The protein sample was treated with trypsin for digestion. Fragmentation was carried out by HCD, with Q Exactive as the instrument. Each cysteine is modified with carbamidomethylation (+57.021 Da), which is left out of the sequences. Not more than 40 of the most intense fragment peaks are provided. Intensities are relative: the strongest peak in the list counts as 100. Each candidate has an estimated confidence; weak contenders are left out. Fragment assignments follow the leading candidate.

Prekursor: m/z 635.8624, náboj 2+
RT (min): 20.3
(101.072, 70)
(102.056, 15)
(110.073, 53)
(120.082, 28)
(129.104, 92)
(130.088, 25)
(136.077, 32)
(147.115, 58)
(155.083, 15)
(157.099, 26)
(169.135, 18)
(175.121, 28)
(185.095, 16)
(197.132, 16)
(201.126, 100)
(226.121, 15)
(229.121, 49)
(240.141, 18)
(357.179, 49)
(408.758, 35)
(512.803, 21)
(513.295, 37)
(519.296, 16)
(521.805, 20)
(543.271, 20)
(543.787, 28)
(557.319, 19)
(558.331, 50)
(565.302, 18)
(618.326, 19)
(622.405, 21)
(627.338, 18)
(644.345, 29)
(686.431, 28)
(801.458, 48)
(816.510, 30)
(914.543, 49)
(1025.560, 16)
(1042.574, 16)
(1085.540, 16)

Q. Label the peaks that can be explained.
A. 147.115 -> y1, 558.331 -> y6, 686.431 -> y7, 801.458 -> y8, 914.543 -> y9, 521.805 -> y10(2+), 229.121 -> b2, 357.179 -> b3, 129.104 -> y1-18, 130.088 -> y1-17, 512.803 -> y10-18(2+), 513.295 -> y10-17(2+), 201.126 -> a2, 157.099 -> int(GV), 101.072 -> imm(Q)

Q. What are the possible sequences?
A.
* DLQLDKPASGVK (prob. 99%)

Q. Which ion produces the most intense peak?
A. The ion a2 gives the peak at m/z 201.126; it corresponds to the first 2 residues (DL), charge 1+, minus CO.

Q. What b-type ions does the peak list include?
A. b2 and b3.

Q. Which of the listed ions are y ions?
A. y1, y6, y7, y8, y9 and y10.

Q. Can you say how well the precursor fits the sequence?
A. Theoretical m/z = 635.8537, thus error = +13.7 ppm.